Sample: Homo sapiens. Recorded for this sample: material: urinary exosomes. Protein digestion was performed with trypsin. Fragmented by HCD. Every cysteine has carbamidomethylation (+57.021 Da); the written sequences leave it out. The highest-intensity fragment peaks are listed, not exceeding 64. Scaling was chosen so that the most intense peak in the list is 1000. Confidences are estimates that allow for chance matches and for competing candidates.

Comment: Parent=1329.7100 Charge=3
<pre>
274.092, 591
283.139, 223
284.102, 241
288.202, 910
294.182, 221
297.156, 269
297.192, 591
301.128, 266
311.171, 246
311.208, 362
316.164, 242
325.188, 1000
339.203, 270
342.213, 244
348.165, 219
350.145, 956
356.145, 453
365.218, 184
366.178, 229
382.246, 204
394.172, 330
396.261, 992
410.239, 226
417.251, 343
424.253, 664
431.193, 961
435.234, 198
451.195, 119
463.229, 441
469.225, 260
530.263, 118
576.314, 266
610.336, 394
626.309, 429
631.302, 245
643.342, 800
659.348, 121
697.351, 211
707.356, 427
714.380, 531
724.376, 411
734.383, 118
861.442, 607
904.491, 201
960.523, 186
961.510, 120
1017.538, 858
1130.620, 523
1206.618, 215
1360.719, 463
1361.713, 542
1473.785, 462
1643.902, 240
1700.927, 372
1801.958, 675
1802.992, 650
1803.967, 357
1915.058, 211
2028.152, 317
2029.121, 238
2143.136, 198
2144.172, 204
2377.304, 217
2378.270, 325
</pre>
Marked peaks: 283.139: NPA internal, 288.202: y2, 297.156: AAPG internal, 316.164: PAF internal, 325.188: PGIG internal, 339.203: APGI internal, 350.145: PHD internal, 356.145: PEE internal, 366.178: HDL internal, 382.246: a5, 410.239: b5, 417.251: y3, 424.253: PGIGV internal, 431.193: PAFD internal, 435.234: VTPH internal, 451.195: TPHD internal, 463.229: PHDL internal, 530.263: PAFDV internal, 576.314: PHDLI internal, 610.336: PGIGVW internal, 626.309: y5-NH3, 643.342: y5, 697.351: y6-NH3, 714.380: y6, 861.442: y7, 960.523: y8, 961.510: b10-H2O, 1017.538: y9, 1130.620: y10, 1360.719: y12, 1361.713: y12 isotope, 1473.785: y13, 1643.902: y15, 1700.927: y16, 1801.958: y17, 1915.058: y18, 2028.152: y19, 2143.136: y20, 2377.304: y22
Best match: IAAPGIGVWNPAFDVTPHDLITGGIITELGVFAPEELR with an M+1 precursor
ID confidence: 0.90
Not ruled out: none close
Chemical formula: C185H285N45O53; Explained intensity: 67%; Backbone bonds with an ion: 18 of 37; Species: Homo sapiens; Precursor neutral mass: 3986.108 Da (M+1 peak)